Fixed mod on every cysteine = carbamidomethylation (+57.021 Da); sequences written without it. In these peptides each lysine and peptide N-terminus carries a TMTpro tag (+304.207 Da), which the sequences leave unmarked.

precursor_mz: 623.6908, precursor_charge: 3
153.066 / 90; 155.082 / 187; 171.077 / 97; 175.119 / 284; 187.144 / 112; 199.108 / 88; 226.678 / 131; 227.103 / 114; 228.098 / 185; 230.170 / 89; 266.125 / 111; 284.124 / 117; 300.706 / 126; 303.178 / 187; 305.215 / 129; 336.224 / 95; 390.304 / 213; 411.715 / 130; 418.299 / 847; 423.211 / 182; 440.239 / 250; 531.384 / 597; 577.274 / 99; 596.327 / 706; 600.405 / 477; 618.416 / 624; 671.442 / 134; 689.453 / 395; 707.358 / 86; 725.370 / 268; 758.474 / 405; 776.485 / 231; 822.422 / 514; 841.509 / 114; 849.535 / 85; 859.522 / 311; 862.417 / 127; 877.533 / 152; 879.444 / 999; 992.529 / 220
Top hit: ILSASTIGPEGVHQR - 0.99
Modifications: only the fixed ones
Elemental formula: C75[13C]7H138N22[15N]2O25
Theoretical neutral mass: 1868.0441 Da
Mass error: +3.5 ppm
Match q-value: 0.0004
Observed mass: 1868.051 Da
Order taken from the database: G11-V12
Ions assigned: 155.082 GP internal; 175.119 y1; 199.108 PE-28 internal; 227.103 PE internal; 266.125 HQ internal; 284.124 GPE internal; 303.178 y2; 305.215 intact tag; 390.304 a1; 411.715 y7^2+; 418.299 b1; 423.211 y3-17; 440.239 y3; 531.384 b2; 596.327 y5; 600.405 b3-18; 618.416 b3; 671.442 b4-18; 689.453 b4; 707.358 y6-18; 725.370 y6; 758.474 b5-18; 776.485 b5; 822.422 y7; 849.535 a6; 859.522 b6-18; 862.417 y8-17; 877.533 b6; 879.444 y8; 992.529 y9

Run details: The analysed material came from Rattus norvegicus. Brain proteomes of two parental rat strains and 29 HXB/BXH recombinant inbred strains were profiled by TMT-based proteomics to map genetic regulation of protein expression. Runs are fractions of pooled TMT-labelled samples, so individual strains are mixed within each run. Sample details: material: whole brain. Digest: trypsin. Spectra were acquired by HCD fragmentation; the instrument was Orbitrap Fusion.